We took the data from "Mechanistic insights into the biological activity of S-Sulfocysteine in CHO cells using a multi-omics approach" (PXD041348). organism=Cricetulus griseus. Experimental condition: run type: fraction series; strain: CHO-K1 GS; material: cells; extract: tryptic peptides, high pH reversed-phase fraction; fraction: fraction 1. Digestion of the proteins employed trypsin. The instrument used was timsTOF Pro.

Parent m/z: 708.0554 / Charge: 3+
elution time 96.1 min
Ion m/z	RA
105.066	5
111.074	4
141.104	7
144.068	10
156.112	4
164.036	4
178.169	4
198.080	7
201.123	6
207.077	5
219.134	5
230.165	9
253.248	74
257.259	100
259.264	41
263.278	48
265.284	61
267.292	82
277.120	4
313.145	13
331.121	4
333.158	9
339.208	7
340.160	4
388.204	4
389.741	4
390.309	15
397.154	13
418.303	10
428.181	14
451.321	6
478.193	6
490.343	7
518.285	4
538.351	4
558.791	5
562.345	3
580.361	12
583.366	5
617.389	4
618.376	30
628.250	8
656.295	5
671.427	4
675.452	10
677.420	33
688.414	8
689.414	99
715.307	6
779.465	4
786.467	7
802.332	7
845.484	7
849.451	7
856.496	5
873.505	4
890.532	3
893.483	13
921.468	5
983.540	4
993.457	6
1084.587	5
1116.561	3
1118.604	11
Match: (tmtpro)-IAEAPSQDLDTPEK(tmtpro), probability 99%
Modified residues: a TMTpro tag on the N-terminus and a TMTpro tag on K14
Formula: C80[13C]14H154N18[15N]4O32
Monoisotopic mass: 2121.1451 Da
Explained intensity: 27%
Neutral mass: 2121.144 Da
Assignments:
| m/z | ion |
|---|---|
| 451.321 | y1+ |
| 580.361 | y2+ |
| 677.420 | y3+ |
| 339.208 | y3++ |
| 389.741 | y4++ |
| 893.483 | y5+ |
| 418.303 | b1+ |
| 618.376 | b3+ |
| 689.414 | b4+ |
| 786.467 | b5+ |
| 873.505 | b6+ |
| 562.345 | y2-H2O+ |
| 983.540 | b7-H2O+ |
| 390.309 | a1+ |